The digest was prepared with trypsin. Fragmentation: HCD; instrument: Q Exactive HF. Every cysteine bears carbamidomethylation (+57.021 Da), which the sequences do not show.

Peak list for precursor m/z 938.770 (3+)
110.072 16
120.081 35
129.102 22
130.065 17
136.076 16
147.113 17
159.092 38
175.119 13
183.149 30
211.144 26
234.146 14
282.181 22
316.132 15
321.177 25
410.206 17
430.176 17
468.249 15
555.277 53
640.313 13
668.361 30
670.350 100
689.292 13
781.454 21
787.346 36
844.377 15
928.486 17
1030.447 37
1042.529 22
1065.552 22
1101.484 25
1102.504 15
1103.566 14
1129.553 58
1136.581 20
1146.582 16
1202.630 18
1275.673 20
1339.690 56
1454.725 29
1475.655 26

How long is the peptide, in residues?
Length: 25 residues.

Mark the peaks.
[(147.113, "y1 +K"), (234.146, "y2 +S"), (321.177, "y3 +S"), (468.249, "y4 +F"), (555.277, "y5 +S"), (668.361, "y6 +L"), (781.454, "y7 +L"), (928.486, "y8 +M[Oxidation]"), (1042.529, "y9 +N"), (1129.553, "y10 +S"), (1339.690, "y12 +PL"), (670.350, "y12++"), (1454.725, "y13 +D"), (316.132, "b2 +WE"), (430.176, "b3 +N"), (640.313, "b5 +PL"), (787.346, "b6 +M[Oxidation]"), (844.377, "b7 +G"), (1030.447, "b8 +W"), (1101.484, "b9 +A"), (1475.655, "b13"), (129.102, "y1-H2O"), (183.149, "internal PL-CO"), (211.144, "internal PL"), (120.081, "imm(F)"), (159.092, "imm(W)")]

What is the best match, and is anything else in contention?
WENPLM[Oxidation]GWASTADPLSNM[Oxidation]LLSFSSK (90%)

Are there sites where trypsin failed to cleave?
Missed sites: 0.

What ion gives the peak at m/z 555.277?
Identity of m/z 555.277: y5 - the last 5 residues (SFSSK), charge 1+.

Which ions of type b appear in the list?
b2, b3, b5, b6, b7, b8, b9 and b13.